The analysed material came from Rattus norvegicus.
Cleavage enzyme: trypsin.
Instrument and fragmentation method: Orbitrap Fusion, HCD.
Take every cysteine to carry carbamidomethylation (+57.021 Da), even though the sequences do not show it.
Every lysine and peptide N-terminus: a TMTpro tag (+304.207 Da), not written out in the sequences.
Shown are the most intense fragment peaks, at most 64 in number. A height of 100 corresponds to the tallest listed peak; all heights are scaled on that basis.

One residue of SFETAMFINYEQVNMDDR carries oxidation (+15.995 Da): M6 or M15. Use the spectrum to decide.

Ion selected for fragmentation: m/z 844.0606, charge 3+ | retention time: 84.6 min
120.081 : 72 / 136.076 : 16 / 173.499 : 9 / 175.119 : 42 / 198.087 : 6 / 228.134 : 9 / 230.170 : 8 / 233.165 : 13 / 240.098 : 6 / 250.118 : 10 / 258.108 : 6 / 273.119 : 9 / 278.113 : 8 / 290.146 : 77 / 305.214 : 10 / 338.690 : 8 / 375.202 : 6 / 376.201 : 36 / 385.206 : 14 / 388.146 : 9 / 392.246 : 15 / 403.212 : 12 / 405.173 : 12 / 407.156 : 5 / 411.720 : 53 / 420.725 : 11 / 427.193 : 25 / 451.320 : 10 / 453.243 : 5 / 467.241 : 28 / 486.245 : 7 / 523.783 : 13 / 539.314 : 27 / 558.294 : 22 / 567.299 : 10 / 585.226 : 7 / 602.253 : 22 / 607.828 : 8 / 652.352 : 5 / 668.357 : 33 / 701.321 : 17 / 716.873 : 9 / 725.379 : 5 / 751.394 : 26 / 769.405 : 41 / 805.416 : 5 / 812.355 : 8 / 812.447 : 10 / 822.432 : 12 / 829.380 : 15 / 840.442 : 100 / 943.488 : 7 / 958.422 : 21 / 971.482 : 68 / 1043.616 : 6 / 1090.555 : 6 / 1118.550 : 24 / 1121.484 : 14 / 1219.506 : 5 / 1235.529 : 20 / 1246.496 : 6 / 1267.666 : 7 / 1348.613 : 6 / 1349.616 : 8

The fragment evidence, b6 at 971.482 and b7 at 1118.550, agrees with M15 but not with M6. SFETAMFINYEQVNM(ox)DDR, with M15 as the site.

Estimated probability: 90%
Annotation:
y1: 175.119
y2: 290.146
y3: 405.173
b1: 392.246
b2: 539.314
b3: 668.357
b4: 769.405
b5: 840.442
b6: 971.482
b7: 1118.550
y2-NH3: 273.119
y3-NH3: 388.146
y5-CH4SO: 602.253
y6-CH4SO: 701.321
y7-CH4SO: 829.380
y8-CH4SO: 958.422
y9-CH4SO: 1121.484
y10-CH4SO: 1235.529
y11-CH4SO: 1348.613
b4-H2O: 751.394
b5-H2O: 822.432
a5: 812.447
a6: 943.488
a7: 1090.555
IN internal: 228.134
EQ-H2O internal: 240.098
NY-CO internal: 250.118
EQ internal: 258.108
NY internal: 278.113
FIN internal: 375.202
NYE internal: 407.156
Imm-F: 120.081
Imm-Y: 136.076
tag ion: 305.214
y11-CH4SO isotope: 1349.616